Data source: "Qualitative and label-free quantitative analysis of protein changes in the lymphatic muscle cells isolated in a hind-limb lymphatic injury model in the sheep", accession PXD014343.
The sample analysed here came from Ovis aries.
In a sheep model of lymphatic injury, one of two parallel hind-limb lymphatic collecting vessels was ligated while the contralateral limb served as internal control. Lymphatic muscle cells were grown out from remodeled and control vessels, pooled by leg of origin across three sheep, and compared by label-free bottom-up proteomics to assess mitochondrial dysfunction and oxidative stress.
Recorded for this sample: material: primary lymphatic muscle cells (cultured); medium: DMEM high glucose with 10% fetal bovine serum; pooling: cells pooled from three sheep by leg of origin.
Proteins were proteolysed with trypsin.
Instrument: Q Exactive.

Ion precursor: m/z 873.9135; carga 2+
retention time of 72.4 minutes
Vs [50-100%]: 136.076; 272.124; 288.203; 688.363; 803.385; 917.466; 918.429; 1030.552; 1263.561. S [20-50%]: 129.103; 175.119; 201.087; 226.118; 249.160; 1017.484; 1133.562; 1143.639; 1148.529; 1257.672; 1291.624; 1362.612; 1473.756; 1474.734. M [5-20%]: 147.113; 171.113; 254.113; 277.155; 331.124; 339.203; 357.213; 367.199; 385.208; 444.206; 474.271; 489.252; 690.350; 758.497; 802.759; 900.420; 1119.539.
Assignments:
y1+	175.119
b2+	201.087
b3-H2O+	254.113
b3+	272.124
y2+	288.203
a4+	357.213
b4-H2O+	367.199
b4+	385.208
y6+	688.363
y7+	803.385
y9+	1017.484
y10+	1148.529
y11+	1263.561
y12+	1362.612
Peptide matches: {"EAALVDMVN[Deamidated]DGVEDLR": "99%"}
Mods: deamidation on N9
Molecular formula: C72H119N19O29S
Precursor mass error: -1.0 ppm
Matched intensity: 44%
Cleavages seen: 10 of 15
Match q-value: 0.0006
Neutral mass: 1745.812 Da
Stretches of unproven order: E1-A2, V8-N9, G11-D14